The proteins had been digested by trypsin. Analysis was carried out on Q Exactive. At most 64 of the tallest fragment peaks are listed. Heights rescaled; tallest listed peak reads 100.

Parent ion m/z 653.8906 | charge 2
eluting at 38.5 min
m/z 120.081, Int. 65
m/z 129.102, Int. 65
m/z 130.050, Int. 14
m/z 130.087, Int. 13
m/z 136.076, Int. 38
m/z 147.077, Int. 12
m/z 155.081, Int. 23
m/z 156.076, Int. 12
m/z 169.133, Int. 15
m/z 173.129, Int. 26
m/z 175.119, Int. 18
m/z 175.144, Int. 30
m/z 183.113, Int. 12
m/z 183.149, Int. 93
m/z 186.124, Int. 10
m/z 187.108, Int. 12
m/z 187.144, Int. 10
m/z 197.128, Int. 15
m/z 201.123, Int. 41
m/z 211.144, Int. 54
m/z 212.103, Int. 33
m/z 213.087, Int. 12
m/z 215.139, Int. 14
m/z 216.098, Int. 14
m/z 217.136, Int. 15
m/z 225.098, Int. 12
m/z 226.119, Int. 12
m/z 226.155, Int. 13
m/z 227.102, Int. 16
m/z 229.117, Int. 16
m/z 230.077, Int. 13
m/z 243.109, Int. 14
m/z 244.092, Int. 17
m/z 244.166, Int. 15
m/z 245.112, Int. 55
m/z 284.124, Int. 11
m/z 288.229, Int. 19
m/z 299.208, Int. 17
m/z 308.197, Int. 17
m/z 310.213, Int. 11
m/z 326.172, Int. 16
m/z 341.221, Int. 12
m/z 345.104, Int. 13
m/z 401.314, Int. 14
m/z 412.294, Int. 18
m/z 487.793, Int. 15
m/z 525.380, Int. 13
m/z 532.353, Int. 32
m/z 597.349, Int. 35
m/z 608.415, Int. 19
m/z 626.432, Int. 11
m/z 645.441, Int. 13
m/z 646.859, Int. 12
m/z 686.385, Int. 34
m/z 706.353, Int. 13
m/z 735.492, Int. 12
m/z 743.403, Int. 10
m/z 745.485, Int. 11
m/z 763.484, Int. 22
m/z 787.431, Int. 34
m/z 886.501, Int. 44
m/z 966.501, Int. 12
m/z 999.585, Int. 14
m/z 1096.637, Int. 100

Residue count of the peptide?
Number of residues: 12.

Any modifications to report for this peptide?
No, none to report.

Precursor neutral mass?
In daltons, 1305.767, from (m/z − 1.00728) × 2.

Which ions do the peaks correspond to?
175.119 = y1 | 686.385 = y6 | 787.431 = y7 | 886.501 = y8 | 999.585 = y9 | 1096.637 = y10 | 597.349 = y11^2+ | 211.144 = b2 | 308.197 = b3 | 183.149 = a2 | 310.213 = PIV internal

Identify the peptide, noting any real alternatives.
* LPPIVTPTEIAR	99%

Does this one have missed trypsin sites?
No site was missed.

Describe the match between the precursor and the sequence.
The deviation from the calculated m/z of 653.8901 is +0.8 ppm.